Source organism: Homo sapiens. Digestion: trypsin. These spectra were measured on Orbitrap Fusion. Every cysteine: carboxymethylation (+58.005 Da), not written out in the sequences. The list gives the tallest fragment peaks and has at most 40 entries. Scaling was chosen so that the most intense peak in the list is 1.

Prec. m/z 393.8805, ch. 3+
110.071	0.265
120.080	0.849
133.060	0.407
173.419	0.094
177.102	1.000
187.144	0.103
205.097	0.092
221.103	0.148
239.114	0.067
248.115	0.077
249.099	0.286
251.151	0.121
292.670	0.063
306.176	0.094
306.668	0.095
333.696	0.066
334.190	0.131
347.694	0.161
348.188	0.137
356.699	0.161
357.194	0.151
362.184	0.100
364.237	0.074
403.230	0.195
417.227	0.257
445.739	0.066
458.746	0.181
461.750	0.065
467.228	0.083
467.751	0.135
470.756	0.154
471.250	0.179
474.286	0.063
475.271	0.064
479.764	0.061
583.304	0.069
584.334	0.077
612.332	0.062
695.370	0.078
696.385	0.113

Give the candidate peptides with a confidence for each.
GFQHLLHTLN
Probability correct: 99%

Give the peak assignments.
a2 177.102, Imm-F 120.080, y1 133.060, Imm-H 110.071, b7(2+) 417.227, b8-18(2+) 458.746, internal HT-18 221.103, b8(2+) 467.751, internal HL 251.151, b6 696.385, b2 205.097, y4-17 467.228, internal HLL 364.237, b5 583.304, internal HT 239.114, y8-17(2+) 479.764

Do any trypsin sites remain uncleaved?
Missed sites: 0.

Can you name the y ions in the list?
y1.